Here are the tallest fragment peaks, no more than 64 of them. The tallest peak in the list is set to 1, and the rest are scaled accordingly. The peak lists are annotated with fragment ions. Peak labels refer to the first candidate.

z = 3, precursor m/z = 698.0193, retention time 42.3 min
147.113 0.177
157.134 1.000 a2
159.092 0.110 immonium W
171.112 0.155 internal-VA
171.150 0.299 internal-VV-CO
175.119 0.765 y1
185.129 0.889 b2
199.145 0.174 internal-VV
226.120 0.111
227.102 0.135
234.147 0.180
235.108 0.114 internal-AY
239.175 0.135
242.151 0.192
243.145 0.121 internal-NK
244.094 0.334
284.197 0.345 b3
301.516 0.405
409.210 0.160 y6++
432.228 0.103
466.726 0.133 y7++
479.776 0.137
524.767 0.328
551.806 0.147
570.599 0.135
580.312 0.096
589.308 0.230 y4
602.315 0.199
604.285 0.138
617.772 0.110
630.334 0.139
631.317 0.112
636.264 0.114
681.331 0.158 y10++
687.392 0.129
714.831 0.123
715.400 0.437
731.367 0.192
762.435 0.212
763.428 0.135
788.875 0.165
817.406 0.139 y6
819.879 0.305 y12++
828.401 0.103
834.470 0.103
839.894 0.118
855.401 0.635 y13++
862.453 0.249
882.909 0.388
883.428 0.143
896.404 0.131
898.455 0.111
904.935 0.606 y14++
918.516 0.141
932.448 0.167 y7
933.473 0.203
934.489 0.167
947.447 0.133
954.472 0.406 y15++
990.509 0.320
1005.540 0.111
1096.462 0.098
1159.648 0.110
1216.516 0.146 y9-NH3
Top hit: AIVVAYNKWDDLDEERR [0.99]
Mods: none; Formula: C92H142N26O30; Calculated mass: 2091.0385 Da; Neutral mass: 2091.036 Da

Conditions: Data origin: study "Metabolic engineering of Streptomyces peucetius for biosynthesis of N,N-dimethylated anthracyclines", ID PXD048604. Species of origin: Streptomyces peucetius subsp. caesius. The protein sample was treated with trypsin for digestion. Fragmentation: HCD; instrument: Q Exactive HF.